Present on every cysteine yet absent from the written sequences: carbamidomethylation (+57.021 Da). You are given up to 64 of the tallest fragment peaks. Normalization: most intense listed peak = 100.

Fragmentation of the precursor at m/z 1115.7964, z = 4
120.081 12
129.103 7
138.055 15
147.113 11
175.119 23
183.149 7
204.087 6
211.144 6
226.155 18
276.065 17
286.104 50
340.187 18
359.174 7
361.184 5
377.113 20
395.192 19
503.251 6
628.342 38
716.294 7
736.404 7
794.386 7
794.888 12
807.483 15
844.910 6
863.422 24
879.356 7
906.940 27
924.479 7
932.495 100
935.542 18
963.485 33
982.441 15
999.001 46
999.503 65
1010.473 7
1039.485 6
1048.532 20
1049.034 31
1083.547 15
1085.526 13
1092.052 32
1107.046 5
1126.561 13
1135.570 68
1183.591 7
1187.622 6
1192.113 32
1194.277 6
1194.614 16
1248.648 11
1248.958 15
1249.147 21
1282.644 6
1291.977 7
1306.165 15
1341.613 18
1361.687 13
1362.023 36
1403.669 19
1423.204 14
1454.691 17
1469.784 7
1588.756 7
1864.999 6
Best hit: DCTPIEYPKPDGQISFDLLSSVALSGTNHEHDQPAHLTLR as its M+1 isotope (90%)
Share of listed intensity explained: 63%
Bond coverage: 19 of 39
Protein: Electron transfer flavoprotein-ubiquinone oxidoreductase, mitochondrial (ETFDH, Q16134)
Fragment matches: 175.12 y1 +R | 807.48 y7 | 935.54 y8 +Q | 1187.62 y10 +HD | 863.42 y15 2+ | 906.94 y16 2+ +S | 963.49 y17 2+ +L | 999.00 y18 2+ +A | 1048.53 y19 2+ +V | 1092.05 y20 2+ +S | 1135.57 y21 2+ +S | 1192.11 y22 2+ +L | 1248.65 y23 2+ +L | 1306.17 y24 2+ +D | 1423.20 y26 2+ +SF | 1194.28 y33 3+ | 1361.69 y37 3+ | 276.07 b2 +DC | 377.11 b3 +T | 716.29 b6 +PIE | 879.36 b7 +Y | 982.44 b17 2+ | 1083.55 y20-NH3 2+ | 1126.56 y21-H2O 2+ | 1183.59 y22-NH3 2+ | 183.15 internal PI-CO | 211.14 internal PI | 226.16 internal PK | 340.19 internal PIE | 503.25 internal PIEY | 120.08 imm(F) | 999.50 y18 2+ isotope | 1049.03 y19 2+ isotope | 1194.61 y33 3+ isotope | 1249.15 y23 2+ isotope | 1362.02 y37 3+ isotope

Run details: Source organism: Homo sapiens. Proteolysis: trypsin. MS/MS fragmentation: HCD.